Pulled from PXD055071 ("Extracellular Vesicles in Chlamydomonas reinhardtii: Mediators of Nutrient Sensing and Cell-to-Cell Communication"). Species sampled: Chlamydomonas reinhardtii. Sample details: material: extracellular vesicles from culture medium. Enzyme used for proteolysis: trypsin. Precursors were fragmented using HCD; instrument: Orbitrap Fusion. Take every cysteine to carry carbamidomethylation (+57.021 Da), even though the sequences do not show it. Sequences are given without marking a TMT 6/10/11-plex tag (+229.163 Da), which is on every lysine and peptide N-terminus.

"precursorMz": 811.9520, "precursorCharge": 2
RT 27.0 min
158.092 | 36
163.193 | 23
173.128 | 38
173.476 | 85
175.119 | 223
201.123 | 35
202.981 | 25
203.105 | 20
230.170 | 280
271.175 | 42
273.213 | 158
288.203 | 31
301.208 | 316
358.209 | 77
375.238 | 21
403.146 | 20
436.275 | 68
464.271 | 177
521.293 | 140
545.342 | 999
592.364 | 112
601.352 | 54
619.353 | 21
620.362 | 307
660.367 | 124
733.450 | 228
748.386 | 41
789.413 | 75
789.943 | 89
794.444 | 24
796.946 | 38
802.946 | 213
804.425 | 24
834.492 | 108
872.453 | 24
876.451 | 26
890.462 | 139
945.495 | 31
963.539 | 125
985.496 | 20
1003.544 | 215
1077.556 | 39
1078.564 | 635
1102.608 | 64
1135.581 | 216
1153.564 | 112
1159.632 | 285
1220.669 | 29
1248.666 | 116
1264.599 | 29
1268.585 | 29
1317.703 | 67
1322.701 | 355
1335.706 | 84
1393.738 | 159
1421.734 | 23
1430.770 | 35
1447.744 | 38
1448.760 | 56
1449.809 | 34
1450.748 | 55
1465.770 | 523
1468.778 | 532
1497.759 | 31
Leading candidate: AYGVLTEDGISLR
Chance of being right: 99%
Calculated mass: 1621.8878 Da
Precursor error: +1.0 ppm
Matched intensity: 74%
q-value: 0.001
Interpreted peaks: 158.092 = y1-NH3+ | 173.128 = internal IS-CO | 175.119 = y1+ | 201.123 = internal IS | 230.170 = whole tag | 271.175 = y2-NH3+ | 273.213 = a1+ | 288.203 = y2+ | 301.208 = b1+ | 358.209 = y3-NH3+ | 375.238 = y3+ | 403.146 = internal TEDG | 436.275 = a2+ | 464.271 = b2+ | 521.293 = b3+ | 545.342 = y5+ | 592.364 = a4+ | 620.362 = b4+ | 660.367 = y6+ | 733.450 = b5+ | 789.413 = y7+ | 802.946 = precursor-H2O++ | 834.492 = b6+ | 872.453 = y8-H2O+ | 890.462 = y8+ | 963.539 = b7+ | 1003.544 = y9+ | 1078.564 = b8+ | 1102.608 = y10+ | 1135.581 = b9+ | 1159.632 = y11+ | 1220.669 = a10+ | 1248.666 = b10+ | 1317.703 = b11-H2O+ | 1322.701 = y12+ | 1335.706 = b11+ | 1430.770 = b12-H2O+